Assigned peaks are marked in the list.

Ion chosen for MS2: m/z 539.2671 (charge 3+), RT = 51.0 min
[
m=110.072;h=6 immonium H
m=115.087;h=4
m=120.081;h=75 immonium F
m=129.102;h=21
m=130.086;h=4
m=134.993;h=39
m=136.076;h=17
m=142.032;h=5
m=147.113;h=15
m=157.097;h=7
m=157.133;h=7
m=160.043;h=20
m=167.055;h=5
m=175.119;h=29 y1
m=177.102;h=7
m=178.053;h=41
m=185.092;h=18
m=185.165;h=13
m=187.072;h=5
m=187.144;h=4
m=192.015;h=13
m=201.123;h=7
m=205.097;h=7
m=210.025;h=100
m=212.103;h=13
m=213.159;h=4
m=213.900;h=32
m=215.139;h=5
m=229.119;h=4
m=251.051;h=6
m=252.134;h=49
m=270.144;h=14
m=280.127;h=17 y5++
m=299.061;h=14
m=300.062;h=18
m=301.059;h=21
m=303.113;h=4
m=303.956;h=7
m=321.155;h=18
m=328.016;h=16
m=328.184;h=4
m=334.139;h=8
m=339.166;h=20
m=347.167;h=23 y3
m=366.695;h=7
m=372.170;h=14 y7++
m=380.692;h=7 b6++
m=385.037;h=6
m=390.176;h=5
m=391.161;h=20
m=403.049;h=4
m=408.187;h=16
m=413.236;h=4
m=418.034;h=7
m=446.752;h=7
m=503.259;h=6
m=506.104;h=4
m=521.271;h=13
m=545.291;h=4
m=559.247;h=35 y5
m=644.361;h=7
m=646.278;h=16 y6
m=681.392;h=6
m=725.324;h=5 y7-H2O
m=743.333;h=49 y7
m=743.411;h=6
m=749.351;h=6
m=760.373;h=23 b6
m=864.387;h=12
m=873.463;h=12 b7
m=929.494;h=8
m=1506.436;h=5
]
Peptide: KFHEAFIPSPDGDR
Est. probability: 0.99
PTMs: none
Explained intensity: 29%
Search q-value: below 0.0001
Protein: DIS3-like exonuclease 2 (Dis3l2, Q8CI75)
Protein positions: 79-92
Organism: Mus musculus
Precursor neutral mass: 1614.779 Da
Residues the ladder does not order: K1-F6, P10-D11, G12-D13

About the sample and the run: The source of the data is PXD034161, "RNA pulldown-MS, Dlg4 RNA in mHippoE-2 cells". The biological material was derived from Mus musculus. Conditions of this sample: strain: mHippoE-2; material: hippocampal cell line lysate; extract: RNA pulldown, streptavidin-agarose, biotin elution. Proteins were cut into peptides with trypsin. Acquisition was done on Q Exactive HF.